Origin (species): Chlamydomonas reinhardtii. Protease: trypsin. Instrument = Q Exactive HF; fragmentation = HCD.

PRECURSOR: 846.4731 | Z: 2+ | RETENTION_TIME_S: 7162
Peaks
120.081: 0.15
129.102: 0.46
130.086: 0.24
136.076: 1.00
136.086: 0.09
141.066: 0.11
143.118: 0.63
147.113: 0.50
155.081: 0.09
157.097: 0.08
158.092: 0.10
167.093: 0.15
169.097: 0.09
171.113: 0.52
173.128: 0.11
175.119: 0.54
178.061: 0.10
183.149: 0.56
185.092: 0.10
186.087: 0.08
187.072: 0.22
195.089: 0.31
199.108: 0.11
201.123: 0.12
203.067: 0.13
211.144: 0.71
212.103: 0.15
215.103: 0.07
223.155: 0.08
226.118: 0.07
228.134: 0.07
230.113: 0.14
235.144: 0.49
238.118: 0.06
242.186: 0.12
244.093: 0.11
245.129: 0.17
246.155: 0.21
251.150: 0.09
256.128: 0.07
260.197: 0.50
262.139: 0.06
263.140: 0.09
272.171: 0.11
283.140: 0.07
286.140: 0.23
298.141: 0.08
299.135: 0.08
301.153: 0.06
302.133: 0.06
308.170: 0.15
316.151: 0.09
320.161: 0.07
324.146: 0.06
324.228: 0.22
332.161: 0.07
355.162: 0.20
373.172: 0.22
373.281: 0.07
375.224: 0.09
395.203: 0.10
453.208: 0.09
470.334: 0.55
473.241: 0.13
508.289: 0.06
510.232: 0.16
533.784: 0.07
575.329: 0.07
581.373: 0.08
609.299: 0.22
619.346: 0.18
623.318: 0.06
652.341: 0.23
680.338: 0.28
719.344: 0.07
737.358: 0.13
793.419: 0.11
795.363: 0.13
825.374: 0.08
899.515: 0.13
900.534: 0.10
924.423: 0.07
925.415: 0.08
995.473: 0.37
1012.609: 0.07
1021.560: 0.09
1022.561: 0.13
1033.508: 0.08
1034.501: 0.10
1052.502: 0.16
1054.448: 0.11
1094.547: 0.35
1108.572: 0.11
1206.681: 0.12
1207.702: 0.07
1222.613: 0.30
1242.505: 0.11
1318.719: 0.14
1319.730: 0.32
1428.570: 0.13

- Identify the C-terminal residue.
  Residue: lysine (K).

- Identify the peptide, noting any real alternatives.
  AVDSIGHLSDVQPLLK (0.99)

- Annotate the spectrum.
  * 143.12 = a2
* 470.33 = y4
* 171.11 = b2
* 147.11 = y1
* 260.20 = y2
* 129.10 = y1-H2O
* 995.47 = b10
* 1094.55 = b11
* 1222.61 = b12
* 680.34 = b7
* 130.09 = y1-NH3
* 652.34 = a7
* 286.14 = b3
* 373.17 = b4
* 324.23 = int(PLL)
* 355.16 = b4-H2O
* 308.17 = int(IGH)
* 899.52 = y8
* 242.19 = y2-H2O
* 1206.68 = y11
* 793.42 = b8
* 395.20 = int(SIGH)
* 316.15 = int(DSI)
* 453.21 = int(HLSD)
* 298.14 = int(DSI-H2O)
* 575.33 = y10++
* 1012.61 = y9
* 373.28 = y3
* 302.13 = int(VDS)

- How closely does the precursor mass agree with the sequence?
  Expected m/z 846.4700; deviation +3.7 ppm.

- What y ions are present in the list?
  y1, y2, y3, y4, y8, y9, y10 and y11.

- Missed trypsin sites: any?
  Count: 0.

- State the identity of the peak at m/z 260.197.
  That's y2 at m/z 260.197, in other words the last 2 residues (LK), charge 1+.